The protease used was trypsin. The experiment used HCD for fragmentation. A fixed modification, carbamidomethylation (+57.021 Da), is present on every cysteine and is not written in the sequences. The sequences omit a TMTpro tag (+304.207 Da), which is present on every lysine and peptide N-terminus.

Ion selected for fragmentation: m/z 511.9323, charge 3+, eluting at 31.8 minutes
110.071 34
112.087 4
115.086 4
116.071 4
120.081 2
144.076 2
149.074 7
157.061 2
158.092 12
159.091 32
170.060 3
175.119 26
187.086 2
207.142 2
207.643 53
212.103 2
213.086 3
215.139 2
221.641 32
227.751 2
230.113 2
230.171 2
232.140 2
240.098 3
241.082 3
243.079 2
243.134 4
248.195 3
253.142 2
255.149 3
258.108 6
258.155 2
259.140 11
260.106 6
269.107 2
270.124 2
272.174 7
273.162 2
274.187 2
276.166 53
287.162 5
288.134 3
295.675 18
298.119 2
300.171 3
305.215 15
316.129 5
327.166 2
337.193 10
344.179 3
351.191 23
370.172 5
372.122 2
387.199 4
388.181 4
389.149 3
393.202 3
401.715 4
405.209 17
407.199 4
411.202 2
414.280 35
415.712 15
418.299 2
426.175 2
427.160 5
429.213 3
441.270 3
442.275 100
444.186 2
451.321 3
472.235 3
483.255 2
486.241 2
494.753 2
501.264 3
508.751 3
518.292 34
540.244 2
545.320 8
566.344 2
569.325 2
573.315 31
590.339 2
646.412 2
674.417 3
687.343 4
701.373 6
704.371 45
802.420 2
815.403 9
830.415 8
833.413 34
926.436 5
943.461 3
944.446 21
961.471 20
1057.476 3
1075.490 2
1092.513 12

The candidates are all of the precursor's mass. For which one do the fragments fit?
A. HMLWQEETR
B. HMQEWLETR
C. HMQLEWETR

Answer: B

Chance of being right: 0.99
Matched peaks:
y1	175.119
y2	276.166
y3	405.209
y4	518.292
y5	704.371
y6	833.413
y7	961.471
y8	1092.513
b1	442.275
b1 2+	221.641
b2	573.315
b2 2+	287.162
b3	701.373
b3 2+	351.191
b4	830.415
b4 2+	415.712
b5 2+	508.751
y1-NH3	158.092
y2-H2O	258.155
y2-NH3	259.140
y3-H2O	387.199
y3-NH3	388.181
y4-NH3	501.264
y5-NH3	687.343
y5-NH3 2+	344.179
y6-H2O	815.403
y7-H2O	943.461
y7-NH3	944.446
y7-H2O 2+	472.235
y8-NH3	1075.490
b4-NH3 2+	407.199
a1	414.280
a2	545.320
a4	802.420
internal-LE-CO	215.139
internal-QE-CO	230.113
internal-QE-H2O	240.098
internal-LE	243.134
internal-QE	258.108
internal-MQ	260.106
internal-WL-CO	272.174
internal-EW-CO	288.134
internal-EW-H2O	298.119
internal-WL	300.171
internal-EW	316.129
internal-MQE	389.149
internal-EWL-H2O	411.202
internal-QEW-H2O	426.175
internal-EWL	429.213
internal-QEW	444.186
H immonium	110.071
R-NH3 immonium	112.087
W immonium	159.091
tag ion	305.215